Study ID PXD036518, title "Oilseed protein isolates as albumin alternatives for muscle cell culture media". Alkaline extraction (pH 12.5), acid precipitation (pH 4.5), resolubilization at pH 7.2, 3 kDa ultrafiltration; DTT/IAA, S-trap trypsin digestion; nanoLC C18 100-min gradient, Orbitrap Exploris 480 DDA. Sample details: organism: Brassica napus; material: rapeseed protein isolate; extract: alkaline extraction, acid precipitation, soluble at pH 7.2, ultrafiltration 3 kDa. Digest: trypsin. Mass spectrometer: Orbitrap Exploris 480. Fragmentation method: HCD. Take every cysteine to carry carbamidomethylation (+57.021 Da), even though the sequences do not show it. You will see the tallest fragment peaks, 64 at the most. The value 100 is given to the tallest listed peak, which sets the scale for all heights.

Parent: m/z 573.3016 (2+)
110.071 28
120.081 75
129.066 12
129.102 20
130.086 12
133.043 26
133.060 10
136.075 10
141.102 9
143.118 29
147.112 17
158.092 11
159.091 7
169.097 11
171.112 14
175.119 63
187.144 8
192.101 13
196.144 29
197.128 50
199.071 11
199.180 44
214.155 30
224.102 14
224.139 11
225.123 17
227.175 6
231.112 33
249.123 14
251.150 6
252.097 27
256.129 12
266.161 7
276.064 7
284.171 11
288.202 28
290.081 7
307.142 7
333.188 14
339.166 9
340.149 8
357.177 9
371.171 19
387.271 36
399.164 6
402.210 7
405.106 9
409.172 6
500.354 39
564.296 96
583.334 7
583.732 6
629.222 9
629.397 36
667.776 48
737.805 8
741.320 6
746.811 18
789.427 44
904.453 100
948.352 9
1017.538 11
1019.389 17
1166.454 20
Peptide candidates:
  QLDCELVIR (confidence 0.50)
  QLDCEIVIR (confidence 0.50)
These differ only by I and L, which have the same mass.
Fragment ions (best match):
Imm-C(cam) 133.04
y1-NH3 158.09
y1 175.12
a2 214.16
b2-H2O 224.14
b2-NH3 225.12
int DC 276.06
y2 288.20
int CE 290.08
b3-H2O 339.17
b3-NH3 340.15
b3 357.18
y3 387.27
int DCE 405.11
y4 500.35
parent-H2O^2 564.30
b5-NH3 629.22
y5 629.40
b6-H2O 741.32
y6 789.43
y7 904.45
y8 1017.54